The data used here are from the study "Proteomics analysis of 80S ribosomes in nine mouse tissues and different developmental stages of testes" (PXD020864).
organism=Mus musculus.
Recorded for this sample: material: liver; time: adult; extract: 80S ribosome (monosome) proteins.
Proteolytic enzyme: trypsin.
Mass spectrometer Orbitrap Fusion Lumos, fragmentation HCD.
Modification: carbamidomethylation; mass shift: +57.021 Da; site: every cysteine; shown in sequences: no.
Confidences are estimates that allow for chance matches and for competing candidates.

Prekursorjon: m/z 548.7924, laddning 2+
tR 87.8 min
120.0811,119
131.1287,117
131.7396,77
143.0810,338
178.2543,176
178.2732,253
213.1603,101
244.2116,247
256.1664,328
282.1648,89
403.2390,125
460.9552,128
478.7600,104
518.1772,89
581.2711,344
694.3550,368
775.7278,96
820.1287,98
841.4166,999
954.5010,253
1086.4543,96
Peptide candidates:
1) (+43.01)-VIFLENYR [0.85]
2) other [0.15]
Modifications: carbamylation on the N-terminus | Chemical formula: C51H77N13O14 | Cleavages seen: 4 of 7
Peaks accounted for:
* 120.0811 = imm. F
* 143.0810 = b1
* 256.1664 = b2
* 403.2390 = b3
* 581.2711 = y4
* 694.3550 = y5
* 841.4166 = y6
* 954.5010 = y7